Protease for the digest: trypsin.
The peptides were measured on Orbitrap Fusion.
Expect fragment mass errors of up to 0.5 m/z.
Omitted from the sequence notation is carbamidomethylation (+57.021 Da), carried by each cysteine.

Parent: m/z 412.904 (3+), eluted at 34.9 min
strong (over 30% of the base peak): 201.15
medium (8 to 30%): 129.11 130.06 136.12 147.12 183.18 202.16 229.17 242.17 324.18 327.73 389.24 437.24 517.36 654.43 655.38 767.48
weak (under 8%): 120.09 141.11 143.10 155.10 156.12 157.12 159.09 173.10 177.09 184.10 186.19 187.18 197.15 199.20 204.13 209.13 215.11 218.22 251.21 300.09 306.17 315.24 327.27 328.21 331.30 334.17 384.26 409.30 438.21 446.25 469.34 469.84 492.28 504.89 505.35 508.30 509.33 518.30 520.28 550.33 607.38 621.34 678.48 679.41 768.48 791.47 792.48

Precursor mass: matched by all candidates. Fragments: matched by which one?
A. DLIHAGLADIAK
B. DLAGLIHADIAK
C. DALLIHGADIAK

B fits best. For the b and y ions, the match counts are 11 for A, 15 for B and 9 for C.

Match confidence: 99%
Ion assignments:
y1-H2O	129.11
y1-NH3	130.06
y1	147.12
a2	201.15
y2	218.22
b2	229.17
y6^2	327.73
y3	331.30
y7^2	384.26
y4	446.25
y9^2	469.34
y10^2	504.89
y5	517.36
y5 13C	518.30
y6	654.43
y6 13C	655.38
y7	767.48
y7 13C	768.48
b8	791.47
b8 13C	792.48